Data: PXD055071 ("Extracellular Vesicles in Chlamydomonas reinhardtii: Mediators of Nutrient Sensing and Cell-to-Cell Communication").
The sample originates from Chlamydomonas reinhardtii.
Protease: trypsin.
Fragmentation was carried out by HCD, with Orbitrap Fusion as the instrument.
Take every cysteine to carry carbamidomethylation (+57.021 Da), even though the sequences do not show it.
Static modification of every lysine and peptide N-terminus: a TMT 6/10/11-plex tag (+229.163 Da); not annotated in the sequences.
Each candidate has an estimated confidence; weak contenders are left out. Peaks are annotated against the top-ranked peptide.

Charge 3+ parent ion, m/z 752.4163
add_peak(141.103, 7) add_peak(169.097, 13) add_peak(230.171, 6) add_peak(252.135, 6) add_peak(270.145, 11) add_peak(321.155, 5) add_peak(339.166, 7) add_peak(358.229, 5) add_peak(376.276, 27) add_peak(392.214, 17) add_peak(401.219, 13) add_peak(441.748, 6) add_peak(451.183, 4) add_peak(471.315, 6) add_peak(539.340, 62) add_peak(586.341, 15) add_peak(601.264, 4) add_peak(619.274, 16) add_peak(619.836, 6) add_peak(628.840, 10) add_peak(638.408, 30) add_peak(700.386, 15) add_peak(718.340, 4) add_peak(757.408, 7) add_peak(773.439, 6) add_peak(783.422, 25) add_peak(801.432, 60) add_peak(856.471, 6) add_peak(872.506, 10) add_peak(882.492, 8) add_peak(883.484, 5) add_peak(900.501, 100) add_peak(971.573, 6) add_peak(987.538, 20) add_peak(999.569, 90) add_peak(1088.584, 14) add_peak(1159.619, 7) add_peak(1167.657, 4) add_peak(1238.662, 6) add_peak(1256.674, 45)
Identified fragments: 376.276 (y1 +K), 539.340 (y2 +Y), 638.408 (y3 +V), 987.538 (y6 +SFD), 1088.584 (y7 +T), 1159.619 (y8 +A), 1256.674 (y9 +P), 628.840 (y9++), 358.229 (b1 +Q), 471.315 (b2 +I), 586.341 (b3 +D), 700.386 (b4 +N), 801.432 (b5 +T), 900.501 (b6 +V), 999.569 (b7 +V), 1167.657 (b9 +PA), 441.748 (y5-H2O++), 1238.662 (y9-H2O), 619.836 (y9-H2O++), 783.422 (b5-H2O), 882.492 (b6-H2O), 773.439 (a5), 872.506 (a6), 971.573 (a7), 141.103 (internal PA-CO), 169.097 (internal PA), 252.135 (internal PAT-H2O), 270.145 (internal PAT), 451.183 (internal TSFD), 619.274 (internal PATSFD), 230.171 (tag ion)
Putative IDs:
* QIDNTVVPATSFDVYK, 0.90
* QIDNTVVPATFSDVYK, 0.05
Calculated mass: 2254.2251 Da
Error: +0.9 ppm
Intensity explained: 90%
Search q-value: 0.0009
Taxon: Chlamydomonas reinhardtii
Residues the ladder does not order: S11-D13